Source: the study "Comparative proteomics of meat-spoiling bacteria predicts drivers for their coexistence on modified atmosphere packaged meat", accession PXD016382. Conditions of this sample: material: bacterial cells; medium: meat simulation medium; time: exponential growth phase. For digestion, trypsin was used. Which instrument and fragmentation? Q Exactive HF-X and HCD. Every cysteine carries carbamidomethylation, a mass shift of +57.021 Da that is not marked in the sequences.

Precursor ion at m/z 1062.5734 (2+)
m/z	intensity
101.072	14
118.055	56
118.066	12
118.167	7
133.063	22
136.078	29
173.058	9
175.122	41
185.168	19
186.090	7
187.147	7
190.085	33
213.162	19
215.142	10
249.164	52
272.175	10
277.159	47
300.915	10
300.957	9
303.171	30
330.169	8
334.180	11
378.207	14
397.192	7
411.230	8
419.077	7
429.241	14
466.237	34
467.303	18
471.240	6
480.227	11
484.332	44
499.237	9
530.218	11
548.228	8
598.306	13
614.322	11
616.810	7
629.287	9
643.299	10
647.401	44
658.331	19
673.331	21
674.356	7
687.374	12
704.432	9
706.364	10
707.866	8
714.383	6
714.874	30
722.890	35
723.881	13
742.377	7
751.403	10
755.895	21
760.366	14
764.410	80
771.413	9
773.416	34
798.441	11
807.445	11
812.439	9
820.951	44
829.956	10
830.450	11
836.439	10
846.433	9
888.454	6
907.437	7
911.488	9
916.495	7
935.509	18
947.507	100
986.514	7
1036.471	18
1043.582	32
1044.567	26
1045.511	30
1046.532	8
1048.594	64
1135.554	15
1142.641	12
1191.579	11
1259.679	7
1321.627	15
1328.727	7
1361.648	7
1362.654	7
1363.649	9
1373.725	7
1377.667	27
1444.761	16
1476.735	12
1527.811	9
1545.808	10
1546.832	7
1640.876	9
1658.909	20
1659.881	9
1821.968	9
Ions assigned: 133.06: y1 +N | 190.09: y2 +G | 303.17: y3 +I | 466.24: y4 +Y | 751.40: y7 +ATL | 213.16: b2 +VI | 429.24: b4 +SE | 798.44: b7 +LQQ | 935.51: b8 +H | 1048.59: b9 +L | 1259.68: b11 +PN | 1373.73: b12 +N | 687.37: b12(2+) | 1444.76: b13 +A | 722.89: b13(2+) | 1545.81: b14 +T | 773.42: b14(2+) | 1658.91: b15 +L | 829.96: b15(2+) | 1821.97: b16 +Y | 911.49: b16(2+) | 173.06: y2-17 | 411.23: b4-18 | 714.38: b13-17(2+) | 1527.81: b14-18 | 764.41: b14-18(2+) | 1640.88: b15-18 | 820.95: b15-18(2+) | 185.17: a2 | 330.17: int(ISE) | 334.18: int(YIG) | 378.21: int(TLY) | 101.07: imm. Q | 136.08: imm. Y
Proposed sequence: VISELQQHLPNNATLYIGN
Match confidence: 0.99
PTMs: none
Molecular formula: C94H150N26O30
Error: +14.6 ppm
Matched intensity: 39%
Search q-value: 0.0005
Neutral mass: 2123.132 Da
Termini: one end was not made by the enzyme
Order not fixed by the main ion series: V1-I2, S3-E4, L5-Q7, P10-N11